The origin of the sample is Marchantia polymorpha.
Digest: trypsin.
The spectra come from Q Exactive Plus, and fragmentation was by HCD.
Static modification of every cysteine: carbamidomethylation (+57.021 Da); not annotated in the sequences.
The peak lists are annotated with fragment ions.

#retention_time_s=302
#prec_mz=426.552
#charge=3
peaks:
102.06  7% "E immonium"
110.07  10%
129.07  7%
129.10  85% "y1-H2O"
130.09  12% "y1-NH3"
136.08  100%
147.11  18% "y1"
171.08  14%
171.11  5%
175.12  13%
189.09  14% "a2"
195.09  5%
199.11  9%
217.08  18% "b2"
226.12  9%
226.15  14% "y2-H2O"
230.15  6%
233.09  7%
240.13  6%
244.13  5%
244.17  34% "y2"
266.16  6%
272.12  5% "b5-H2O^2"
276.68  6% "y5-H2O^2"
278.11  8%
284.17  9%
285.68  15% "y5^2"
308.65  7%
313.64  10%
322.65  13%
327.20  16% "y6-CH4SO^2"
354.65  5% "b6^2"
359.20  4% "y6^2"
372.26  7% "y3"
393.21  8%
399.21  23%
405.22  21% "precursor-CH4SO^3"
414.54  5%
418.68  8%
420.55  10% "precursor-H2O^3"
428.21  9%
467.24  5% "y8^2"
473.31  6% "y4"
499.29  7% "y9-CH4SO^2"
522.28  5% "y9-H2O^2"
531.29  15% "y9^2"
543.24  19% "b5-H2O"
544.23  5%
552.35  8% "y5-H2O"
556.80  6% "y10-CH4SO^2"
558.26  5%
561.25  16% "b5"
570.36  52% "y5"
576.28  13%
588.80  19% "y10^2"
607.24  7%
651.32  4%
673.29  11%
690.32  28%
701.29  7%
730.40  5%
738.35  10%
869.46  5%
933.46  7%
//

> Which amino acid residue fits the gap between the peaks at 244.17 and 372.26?
The spacing comes out at 128.09. That corresponds to lysine (K), residue mass 128.09.

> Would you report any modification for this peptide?
Yes. To report: oxidation on M6.

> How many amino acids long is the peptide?
Residue count: 11.

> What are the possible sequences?
TDKSEM[Oxidation]PTKPK
How sure: 99%

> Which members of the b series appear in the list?
b2, b5 and b6.